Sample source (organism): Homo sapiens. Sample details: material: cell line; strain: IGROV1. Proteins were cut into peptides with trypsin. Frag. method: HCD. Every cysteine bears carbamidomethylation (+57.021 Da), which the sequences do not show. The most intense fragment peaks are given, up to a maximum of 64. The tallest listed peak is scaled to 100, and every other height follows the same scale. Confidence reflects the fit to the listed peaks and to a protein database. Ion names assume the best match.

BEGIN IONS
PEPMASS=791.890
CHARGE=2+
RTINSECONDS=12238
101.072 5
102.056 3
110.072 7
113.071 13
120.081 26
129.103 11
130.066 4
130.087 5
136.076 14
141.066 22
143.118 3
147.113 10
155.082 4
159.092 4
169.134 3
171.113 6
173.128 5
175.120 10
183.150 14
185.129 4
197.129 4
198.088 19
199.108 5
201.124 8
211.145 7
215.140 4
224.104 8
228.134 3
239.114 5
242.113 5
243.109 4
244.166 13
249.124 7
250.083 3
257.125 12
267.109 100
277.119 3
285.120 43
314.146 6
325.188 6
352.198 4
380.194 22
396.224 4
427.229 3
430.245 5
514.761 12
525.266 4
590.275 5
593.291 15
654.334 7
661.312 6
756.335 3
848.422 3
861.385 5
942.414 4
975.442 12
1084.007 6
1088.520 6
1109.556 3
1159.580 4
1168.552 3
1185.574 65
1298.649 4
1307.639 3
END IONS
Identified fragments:
147.113  y1 +K
244.166  y2 +P
430.245  y3 +W
590.275  y4 +C
661.312  y5 +A
861.385  y7 +AE
975.442  y8 +N
1088.520  y9 +L
1185.574  y10 +P
593.291  y10^2
1298.649  y11 +L
141.066  b1 +[+43.0058]-P
198.088  b2 +G
285.120  b3 +S
129.103  y1-H2O
130.087  y1-NH3
1168.552  y10-NH3
267.109  b3-H2O
380.194  b4-H2O
113.071  a1
257.125  a3
173.128  int SL-CO
183.150  int LP-CO
201.124  int SL
211.145  int LP
228.134  int LN
325.188  int PLN
396.224  int PLNA
525.266  int PLNAE
102.056  immonium E
159.092  immonium W
Matches:
1. [+43.0058]-PGSLPLNAEACWPK	0.99
Modified residues: carbamylation on the N-terminus
Chemical formula: C70H107N19O21S
Monoisotopic mass: 1581.7610 Da
Intensity explained: 70%
Organism: Homo sapiens
Neutral mass: 1581.765 Da
Residues the ladder does not order: A8-E9